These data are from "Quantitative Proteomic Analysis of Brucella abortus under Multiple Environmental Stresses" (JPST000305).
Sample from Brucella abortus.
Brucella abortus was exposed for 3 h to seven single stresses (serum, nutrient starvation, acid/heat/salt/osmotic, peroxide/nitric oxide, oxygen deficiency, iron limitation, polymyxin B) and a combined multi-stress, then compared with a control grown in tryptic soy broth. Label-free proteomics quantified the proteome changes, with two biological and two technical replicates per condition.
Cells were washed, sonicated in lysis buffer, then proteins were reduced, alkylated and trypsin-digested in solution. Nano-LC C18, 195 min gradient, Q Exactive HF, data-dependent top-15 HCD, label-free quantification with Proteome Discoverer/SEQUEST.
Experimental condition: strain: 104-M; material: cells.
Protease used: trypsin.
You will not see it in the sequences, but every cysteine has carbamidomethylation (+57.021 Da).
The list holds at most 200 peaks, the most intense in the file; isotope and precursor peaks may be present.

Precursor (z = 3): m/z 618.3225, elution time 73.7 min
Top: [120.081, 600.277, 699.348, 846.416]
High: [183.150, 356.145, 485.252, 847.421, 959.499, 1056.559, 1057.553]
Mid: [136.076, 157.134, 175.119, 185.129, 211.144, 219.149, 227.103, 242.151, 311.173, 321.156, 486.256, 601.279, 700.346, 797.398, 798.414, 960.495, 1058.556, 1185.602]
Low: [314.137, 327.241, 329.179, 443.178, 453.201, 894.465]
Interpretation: IAGLSPEEPLFVDFYR, 99%
PTMs: none
Formula: C88H129N19O25
Monoisotopic mass: 1851.9407 Da
Error: +2.7 ppm
Explained intensity: 96%
Cleavages seen: 10 of 15
Organism: Brucella abortus
Order not shown by the fragments: I1-A2, L4-E7, F14-Y15
Fragment assignments: 120.081 is imm(F) | 136.076 is imm(Y) | 157.134 is a2 | 175.119 is y1 | 183.150 is int(PL-CO) | 185.129 is b2 | 211.144 is int(PL) | 227.103 is int(PE) | 242.151 is b3 | 314.137 is int(SPE) | 321.156 is y2-NH3 | 356.145 is int(PEE) | 443.178 is int(SPEE) | 453.201 is int(PEEP) | 485.252 is y3 | 486.256 is y3+i | 600.277 is y4 | 601.279 is y4+i | 699.348 is y5 | 700.346 is y5+i | 797.398 is b8 | 846.416 is y6 | 847.421 is y6+i | 894.465 is b9 | 959.499 is y7 | 960.495 is y7+i | 1056.559 is y8 | 1057.553 is y8+i | 1058.556 is y8+2i | 1185.602 is y9